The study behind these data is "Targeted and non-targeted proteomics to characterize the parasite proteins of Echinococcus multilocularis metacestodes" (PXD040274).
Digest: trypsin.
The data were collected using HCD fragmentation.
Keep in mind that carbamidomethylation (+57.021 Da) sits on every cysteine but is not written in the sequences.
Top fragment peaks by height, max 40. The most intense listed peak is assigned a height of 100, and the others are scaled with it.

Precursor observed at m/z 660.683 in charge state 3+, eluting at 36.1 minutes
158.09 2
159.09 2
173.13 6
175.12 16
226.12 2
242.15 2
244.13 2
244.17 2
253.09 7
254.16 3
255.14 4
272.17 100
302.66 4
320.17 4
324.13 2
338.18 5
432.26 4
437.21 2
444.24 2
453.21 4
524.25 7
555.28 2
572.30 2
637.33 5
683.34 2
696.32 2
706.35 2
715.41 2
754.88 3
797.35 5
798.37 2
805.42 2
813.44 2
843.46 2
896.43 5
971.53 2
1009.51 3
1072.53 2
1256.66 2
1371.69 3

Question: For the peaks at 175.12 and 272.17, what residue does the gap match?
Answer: The gap equals 97.05 and corresponds to proline (P), which has a residue mass of 97.05.

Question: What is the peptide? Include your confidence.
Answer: SLHDALCVLQQTVKDPR (prob. 99%)

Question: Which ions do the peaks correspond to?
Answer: 158.09 = y1-NH3, 173.13 = a2, 175.12 = y1, 242.15 = int. LQ, 244.13 = int. KD, 253.09 = int. HD, 254.16 = y2-H2O, 255.14 = y2-NH3, 272.17 = y2, 320.17 = b3-H2O, 324.13 = int. HDA, 338.18 = b3, 437.21 = int. LHDA, 444.24 = int. TVKD, 453.21 = b4, 524.25 = b5, 637.33 = b6, 715.41 = y6, 797.35 = b7, 843.46 = y7, 896.43 = b8, 971.53 = y8, 1009.51 = b9

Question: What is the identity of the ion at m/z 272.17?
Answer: The annotation at m/z 272.17 is y2, which stands for the last 2 residues (PR), charge 1+.

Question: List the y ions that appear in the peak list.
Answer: y1, y2, y6, y7 and y8.